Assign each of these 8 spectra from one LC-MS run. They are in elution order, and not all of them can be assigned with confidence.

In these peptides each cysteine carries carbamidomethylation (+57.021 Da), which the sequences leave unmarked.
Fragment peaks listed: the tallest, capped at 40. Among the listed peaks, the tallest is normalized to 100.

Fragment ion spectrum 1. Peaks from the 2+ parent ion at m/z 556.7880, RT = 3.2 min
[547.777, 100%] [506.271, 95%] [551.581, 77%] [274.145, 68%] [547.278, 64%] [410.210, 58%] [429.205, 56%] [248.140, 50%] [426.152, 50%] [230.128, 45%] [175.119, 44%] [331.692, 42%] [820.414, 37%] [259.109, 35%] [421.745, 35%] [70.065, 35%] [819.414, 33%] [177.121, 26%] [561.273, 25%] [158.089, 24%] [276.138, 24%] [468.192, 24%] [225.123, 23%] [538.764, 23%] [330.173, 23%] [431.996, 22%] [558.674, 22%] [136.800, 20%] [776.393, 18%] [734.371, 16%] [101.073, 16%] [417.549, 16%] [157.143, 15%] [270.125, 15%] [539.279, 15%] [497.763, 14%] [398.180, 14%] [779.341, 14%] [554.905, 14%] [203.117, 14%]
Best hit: QFSSRPAYR at M+1, near certain
Assignments: 547.777 prec-NH3++, 506.271 y4+, 547.278 prec-H2O++, 410.210 y7-NH3++, 248.140 a2+, 175.119 y1+, 331.692 y5++, 820.414 y7-NH3+ M+1, 259.109 b2-NH3+, 70.065 imm(P), 819.414 y7-NH3+, 276.138 b2+, 101.073 a1+

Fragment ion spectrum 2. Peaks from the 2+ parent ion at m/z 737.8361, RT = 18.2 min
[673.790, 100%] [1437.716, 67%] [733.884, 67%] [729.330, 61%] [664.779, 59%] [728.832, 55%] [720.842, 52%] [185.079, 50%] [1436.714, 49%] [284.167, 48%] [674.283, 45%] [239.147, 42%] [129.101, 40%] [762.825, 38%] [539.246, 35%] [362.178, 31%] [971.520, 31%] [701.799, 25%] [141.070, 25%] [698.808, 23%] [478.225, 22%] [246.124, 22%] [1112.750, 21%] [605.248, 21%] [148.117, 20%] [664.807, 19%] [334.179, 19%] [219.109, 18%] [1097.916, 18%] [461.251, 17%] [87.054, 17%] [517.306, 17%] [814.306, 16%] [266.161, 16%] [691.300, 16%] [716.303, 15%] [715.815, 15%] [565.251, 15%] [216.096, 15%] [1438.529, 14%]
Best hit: no confident match

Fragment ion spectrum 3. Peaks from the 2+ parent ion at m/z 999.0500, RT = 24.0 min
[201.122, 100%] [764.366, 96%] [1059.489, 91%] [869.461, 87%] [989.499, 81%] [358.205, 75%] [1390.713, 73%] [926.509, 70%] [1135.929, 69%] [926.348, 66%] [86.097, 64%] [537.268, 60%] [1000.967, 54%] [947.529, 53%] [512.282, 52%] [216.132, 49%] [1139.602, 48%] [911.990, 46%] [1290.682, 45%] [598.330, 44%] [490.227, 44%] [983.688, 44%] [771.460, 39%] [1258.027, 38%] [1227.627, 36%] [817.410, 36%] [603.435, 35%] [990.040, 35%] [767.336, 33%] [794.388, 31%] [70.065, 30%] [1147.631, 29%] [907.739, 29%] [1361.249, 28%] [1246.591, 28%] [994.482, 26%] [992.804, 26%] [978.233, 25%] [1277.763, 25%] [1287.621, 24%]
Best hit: not identified

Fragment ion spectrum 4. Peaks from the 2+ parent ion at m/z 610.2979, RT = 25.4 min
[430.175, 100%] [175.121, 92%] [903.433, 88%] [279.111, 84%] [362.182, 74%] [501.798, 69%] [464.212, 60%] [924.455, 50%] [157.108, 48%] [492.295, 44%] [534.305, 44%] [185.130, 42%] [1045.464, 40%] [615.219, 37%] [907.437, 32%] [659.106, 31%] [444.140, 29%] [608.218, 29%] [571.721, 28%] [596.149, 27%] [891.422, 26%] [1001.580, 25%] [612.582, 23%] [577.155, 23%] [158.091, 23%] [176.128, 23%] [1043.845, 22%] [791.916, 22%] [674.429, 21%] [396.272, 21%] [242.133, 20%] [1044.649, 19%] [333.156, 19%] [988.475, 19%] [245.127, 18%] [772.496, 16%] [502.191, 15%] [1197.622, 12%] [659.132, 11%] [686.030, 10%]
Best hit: MFGQELLFGR plus a sodium ion in place of a proton (+21.982 Da), site not determined, very likely
Assignments: 175.121 y1+, 279.111 b2+, 362.182 y3-NH3+, 924.455 y8-NH3+, 157.108 y1-H2O+, 492.295 y4+, 1045.464 b9+, 615.219 b5+, 158.091 y1-NH3+, 333.156 int(FGQ), 988.475 b8+

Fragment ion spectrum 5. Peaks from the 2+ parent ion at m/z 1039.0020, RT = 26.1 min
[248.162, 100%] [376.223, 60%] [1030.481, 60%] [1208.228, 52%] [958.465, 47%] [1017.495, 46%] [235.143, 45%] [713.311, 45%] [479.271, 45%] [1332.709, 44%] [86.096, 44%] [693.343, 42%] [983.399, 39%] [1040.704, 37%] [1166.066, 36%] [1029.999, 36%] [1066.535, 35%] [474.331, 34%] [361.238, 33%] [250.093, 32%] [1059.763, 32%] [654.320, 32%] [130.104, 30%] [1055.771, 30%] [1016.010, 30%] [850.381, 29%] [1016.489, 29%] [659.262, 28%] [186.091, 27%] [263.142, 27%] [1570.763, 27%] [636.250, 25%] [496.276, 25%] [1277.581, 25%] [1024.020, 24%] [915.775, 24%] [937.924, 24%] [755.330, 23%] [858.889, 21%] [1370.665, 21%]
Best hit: VYLMNSPNTVFPSDIITK + a calcium ion in place of two protons (+37.947 Da) (site open), toss-up
Assignments: 248.162 y2+, 376.223 b3+, 1030.481 prec-NH3++, 958.465 y8+, 235.143 a2+, 86.096 imm(L/I), 1029.999 prec-H2O++, 474.331 y4+, 361.238 y3+, 263.142 b2+, 1570.763 y14+

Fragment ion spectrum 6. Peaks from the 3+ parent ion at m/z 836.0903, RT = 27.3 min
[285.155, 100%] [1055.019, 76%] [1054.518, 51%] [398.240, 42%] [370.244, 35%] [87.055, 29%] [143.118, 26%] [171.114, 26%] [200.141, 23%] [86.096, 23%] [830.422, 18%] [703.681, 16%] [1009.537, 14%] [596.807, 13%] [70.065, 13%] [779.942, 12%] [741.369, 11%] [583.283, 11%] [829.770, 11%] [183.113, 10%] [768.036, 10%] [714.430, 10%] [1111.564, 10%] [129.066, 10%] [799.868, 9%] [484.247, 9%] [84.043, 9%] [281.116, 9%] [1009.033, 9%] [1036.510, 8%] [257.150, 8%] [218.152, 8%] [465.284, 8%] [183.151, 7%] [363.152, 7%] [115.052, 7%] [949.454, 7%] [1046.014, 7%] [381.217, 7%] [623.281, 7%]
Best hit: GLNIPLSTLLSSTQSCHYSIDAK at M+1, toss-up or GLNIPLSTLLSSTQ[Deamidated]SCHYSIDAK, long shot
Assignments (first sequence): 285.155 b3+, 1055.019 y19++ M+1, 1054.518 y19++, 398.240 b4+, 370.244 a4+, 87.055 imm(N), 143.118 a2+, 171.114 b2+, 200.141 y2-H2O+, 86.096 imm(L/I), 70.065 imm(P), 829.770 prec-H2O+++, 84.043 imm(Q-NH3), 218.152 y2+, 949.454 y17++, 1046.014 y19-NH3++, 381.217 b4-NH3+

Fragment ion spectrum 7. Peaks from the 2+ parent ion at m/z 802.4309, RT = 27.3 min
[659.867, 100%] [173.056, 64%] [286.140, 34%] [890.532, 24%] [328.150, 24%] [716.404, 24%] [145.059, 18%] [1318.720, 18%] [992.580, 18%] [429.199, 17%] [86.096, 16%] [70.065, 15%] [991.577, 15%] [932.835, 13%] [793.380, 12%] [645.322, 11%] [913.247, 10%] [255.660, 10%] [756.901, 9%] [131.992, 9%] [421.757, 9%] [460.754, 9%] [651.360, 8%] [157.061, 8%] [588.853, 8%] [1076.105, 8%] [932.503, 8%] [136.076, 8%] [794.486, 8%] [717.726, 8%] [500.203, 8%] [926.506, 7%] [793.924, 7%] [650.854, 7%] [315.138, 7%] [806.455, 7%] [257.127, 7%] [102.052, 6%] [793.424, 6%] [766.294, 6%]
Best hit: [Carbamyl]-ELPTETPLVSAYLK, toss-up
Assignments: 659.867 y12++, 173.056 b1+, 286.140 b2+, 890.532 y8+, 328.150 int(PTE), 716.404 y13++, 145.059 a1+, 1318.720 y12+, 992.580 y9+ M+1, 429.199 int(PTET), 86.096 imm(L/I), 70.065 imm(P), 991.577 y9+, 793.380 b7-H2O+, 651.360 y12-NH3++, 136.076 imm(Y), 793.924 prec-NH3++, 650.854 y12-H2O++, 793.424 prec-H2O++

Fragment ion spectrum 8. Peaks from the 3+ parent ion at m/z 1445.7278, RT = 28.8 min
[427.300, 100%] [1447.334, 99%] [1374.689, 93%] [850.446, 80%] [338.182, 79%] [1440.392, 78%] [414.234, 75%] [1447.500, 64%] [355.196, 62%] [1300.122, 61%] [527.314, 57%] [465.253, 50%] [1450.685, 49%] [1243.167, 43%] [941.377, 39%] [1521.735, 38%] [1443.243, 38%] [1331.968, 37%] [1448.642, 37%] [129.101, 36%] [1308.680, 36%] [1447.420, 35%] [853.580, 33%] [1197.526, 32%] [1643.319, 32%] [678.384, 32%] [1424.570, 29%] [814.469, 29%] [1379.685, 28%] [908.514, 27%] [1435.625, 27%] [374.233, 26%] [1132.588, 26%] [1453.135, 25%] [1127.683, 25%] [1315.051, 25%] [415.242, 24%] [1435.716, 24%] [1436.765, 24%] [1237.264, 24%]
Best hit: LTQALTGQLSIPIKFEYSN[Deamidated]GHVGNLMAPDSVSDDGLNIYR, long shot or LTQALTGQLSIPIKFEYSNGHVGN[Deamidated]LMAPDSVSDDGLNIYR, long shot
Assignments (first sequence): 850.446 y7+, 338.182 y2+, 414.234 b4+, 527.314 b5+, 1450.685 y13+, 1521.735 y14+, 1443.243 b27++, 678.384 y5+, 908.514 b9-H2O+

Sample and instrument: Cleaved with trypsin. Fragmentation | CID.